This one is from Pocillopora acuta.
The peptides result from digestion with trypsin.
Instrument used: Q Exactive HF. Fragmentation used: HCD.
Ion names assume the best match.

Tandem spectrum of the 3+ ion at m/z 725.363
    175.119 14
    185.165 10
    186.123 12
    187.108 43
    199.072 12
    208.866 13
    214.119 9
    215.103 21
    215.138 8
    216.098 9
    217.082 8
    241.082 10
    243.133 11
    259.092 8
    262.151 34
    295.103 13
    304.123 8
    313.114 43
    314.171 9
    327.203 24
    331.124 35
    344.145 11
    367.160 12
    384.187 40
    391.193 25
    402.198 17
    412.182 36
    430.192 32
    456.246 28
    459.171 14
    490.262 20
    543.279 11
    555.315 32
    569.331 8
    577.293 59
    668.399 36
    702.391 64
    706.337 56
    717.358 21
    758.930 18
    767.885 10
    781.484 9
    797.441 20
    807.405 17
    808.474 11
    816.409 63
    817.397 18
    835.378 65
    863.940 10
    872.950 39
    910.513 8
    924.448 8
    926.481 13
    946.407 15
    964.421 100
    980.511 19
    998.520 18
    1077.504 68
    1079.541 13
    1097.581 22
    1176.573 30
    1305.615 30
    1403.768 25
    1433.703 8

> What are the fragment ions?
[(175.119, "y1"), (262.151, "y2"), (391.193, "y3"), (490.262, "y4"), (577.293, "y5"), (706.337, "y6"), (835.378, "y7"), (964.421, "y8"), (1077.504, "y9"), (1176.573, "y10"), (1305.615, "y11"), (1433.703, "y12"), (717.358, "y12++"), (767.885, "y13++"), (816.409, "y14++"), (872.950, "y15++"), (217.082, "b2"), (331.124, "b3"), (430.192, "b4"), (543.279, "b5"), (998.520, "b9"), (1097.581, "b10"), (946.407, "y8-H2O"), (807.405, "y14-H2O++"), (863.940, "y15-H2O++"), (199.072, "b2-H2O"), (313.114, "b3-H2O"), (412.182, "b4-H2O"), (980.511, "b9-H2O"), (402.198, "a4"), (186.123, "internal-NV-CO"), (187.108, "internal-SV"), (214.119, "internal-NV"), (215.138, "internal-IE-CO"), (241.082, "internal-EE-H2O"), (243.133, "internal-IE"), (259.092, "internal-EE"), (327.203, "internal-NVL"), (456.246, "internal-PTKE"), (555.315, "internal-PTKEV"), (668.399, "internal-PTKEVI")]

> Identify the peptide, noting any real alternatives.
ESNVLPTKEVIEEESVESR (0.99)

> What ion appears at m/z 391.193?
m/z 391.193 is y3: the last 3 residues (ESR), charge 1+.

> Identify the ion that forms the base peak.
Peak at m/z 964.421, assigned y8: the last 8 residues (EEESVESR), charge 1+.

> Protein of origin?
Thypedin (PMEA_00033909, A0AAU9XYD0, Pocillopora meandrina), residues 144 to 162.